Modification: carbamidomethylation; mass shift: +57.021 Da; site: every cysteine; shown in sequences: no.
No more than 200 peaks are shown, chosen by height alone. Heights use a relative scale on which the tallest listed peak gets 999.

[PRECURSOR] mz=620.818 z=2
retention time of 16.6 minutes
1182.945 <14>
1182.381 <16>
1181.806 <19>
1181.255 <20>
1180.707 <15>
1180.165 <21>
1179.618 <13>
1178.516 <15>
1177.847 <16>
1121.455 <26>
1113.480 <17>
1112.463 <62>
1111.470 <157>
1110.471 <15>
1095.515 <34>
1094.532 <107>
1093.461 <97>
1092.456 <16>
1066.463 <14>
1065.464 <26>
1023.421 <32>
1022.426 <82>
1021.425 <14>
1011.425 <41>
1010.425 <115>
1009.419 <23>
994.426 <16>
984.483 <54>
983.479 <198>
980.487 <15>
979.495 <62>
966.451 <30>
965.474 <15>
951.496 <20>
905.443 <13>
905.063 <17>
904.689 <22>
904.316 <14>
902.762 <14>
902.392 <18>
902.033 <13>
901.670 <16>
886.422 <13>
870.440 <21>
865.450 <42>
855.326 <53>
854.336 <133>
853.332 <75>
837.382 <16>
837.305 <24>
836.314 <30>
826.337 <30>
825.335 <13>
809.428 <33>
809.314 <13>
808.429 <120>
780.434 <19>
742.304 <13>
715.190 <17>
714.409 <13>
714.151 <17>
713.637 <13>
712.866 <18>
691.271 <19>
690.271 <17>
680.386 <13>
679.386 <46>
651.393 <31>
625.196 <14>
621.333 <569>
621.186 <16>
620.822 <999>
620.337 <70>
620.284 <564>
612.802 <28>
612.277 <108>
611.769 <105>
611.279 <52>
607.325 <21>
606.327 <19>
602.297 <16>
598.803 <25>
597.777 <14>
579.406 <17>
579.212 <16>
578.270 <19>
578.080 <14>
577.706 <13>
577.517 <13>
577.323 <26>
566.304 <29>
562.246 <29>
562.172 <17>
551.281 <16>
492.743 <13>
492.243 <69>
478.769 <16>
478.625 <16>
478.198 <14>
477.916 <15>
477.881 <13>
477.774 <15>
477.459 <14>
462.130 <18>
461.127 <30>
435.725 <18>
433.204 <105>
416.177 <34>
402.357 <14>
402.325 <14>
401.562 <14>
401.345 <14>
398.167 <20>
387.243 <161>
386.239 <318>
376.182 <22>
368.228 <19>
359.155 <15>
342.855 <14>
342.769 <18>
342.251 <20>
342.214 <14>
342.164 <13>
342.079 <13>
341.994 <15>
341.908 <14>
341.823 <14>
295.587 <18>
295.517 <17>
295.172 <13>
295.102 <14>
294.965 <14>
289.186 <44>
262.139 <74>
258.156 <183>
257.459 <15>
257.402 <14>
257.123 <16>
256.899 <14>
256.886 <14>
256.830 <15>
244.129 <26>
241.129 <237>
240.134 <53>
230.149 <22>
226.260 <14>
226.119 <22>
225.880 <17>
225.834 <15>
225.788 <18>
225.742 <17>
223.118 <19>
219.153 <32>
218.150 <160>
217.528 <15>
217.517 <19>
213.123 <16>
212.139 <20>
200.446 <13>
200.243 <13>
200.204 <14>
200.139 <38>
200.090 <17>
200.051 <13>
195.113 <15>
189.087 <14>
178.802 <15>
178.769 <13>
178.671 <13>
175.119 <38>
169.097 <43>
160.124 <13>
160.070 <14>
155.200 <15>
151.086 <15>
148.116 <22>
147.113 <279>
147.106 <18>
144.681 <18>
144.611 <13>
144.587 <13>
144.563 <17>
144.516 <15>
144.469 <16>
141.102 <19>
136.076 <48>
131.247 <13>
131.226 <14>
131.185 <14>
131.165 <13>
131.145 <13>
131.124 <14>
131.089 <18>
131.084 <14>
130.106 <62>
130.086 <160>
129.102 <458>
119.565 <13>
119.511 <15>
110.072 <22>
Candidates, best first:
  TRPPNLEGNDK, probability 0.99
Matched intensity: 28% | Bonds covered: 8 of 10 | Protein match: Uncharacterized conserved protein (A0A0F7SK20) | Protein's organism: Phaffia rhodozyma
Assigned peaks:
129.102,y1-H2O
130.086,y1-NH3
130.106,y1-H2O iso1
131.089,y1-NH3 iso1
147.113,y1
148.116,y1 iso1
241.129,b2-NH3
244.129,y2-H2O
258.156,b2
262.139,y2
359.155,y3-NH3
376.182,y3
416.177,y4-NH3
433.204,y4
492.243,y9++
492.743,y9++ iso1
551.281,internal PPNLE
562.246,y5
566.304,b5
651.393,a6
679.386,b6
680.386,b6 iso1
780.434,a7
808.429,b7
809.428,b7 iso1
865.450,b8
886.422,y8
951.496,a9
965.474,y9-H2O
966.451,y9-NH3
979.495,b9
983.479,y9
984.483,y9 iso1

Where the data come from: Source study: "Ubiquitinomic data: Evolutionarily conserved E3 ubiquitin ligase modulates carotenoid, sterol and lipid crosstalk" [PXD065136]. The sample comes from Phaffia rhodozyma. Conditions of this sample: strain: CBS 6938; genotype: wild type; material: cells; time: 12 h culture; extract: K-ε-GG ubiquitin remnant peptide enrichment. Enzyme used for proteolysis: trypsin. Instrument: Q Exactive HF-X (fragmentation by HCD).